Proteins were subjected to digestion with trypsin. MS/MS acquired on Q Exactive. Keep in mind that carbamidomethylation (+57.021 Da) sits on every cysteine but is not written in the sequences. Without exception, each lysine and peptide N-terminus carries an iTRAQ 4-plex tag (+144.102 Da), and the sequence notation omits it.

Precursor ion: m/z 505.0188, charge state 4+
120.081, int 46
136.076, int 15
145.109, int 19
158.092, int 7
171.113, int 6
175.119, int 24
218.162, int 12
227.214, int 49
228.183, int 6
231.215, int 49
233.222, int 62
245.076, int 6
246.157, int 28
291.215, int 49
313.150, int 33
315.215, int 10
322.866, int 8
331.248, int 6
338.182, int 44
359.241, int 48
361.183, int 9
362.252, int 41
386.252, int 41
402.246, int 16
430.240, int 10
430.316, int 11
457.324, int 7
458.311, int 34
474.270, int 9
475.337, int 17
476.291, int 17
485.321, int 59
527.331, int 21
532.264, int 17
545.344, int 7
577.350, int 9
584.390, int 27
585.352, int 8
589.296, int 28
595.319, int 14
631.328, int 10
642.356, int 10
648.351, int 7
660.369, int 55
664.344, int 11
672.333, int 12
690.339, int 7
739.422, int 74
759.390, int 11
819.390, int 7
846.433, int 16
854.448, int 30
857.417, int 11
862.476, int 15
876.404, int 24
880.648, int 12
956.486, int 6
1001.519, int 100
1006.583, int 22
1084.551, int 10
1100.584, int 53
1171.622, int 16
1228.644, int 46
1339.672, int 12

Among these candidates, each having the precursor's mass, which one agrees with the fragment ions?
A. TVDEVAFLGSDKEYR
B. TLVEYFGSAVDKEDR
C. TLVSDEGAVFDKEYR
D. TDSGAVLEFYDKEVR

The peptide is TLVSDEGAVFDKEYR (C).

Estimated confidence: secure, 99%
Ions assigned: {"y1": 175.12, "y2": 338.18, "y4": 739.42, "y5": 854.45, "y6": 1001.52, "y7": 1100.58, "y8": 1171.62, "y9": 1228.64, "b1": 246.16, "b2": 359.24, "b3": 458.31, "b4": 545.34, "b5": 660.37, "b7": 846.43, "y1-NH3": 158.09, "y10-H2O": 1339.67, "b4-H2O": 527.33, "b5-H2O": 642.36, "a1": 218.16, "a2": 331.25, "a3": 430.32, "AV internal": 171.11, "DE internal": 245.08, "KE internal": 402.25, "FDKE internal": 664.34, "immonium F": 120.08, "immonium Y": 136.08, "cleaved tag": 145.11}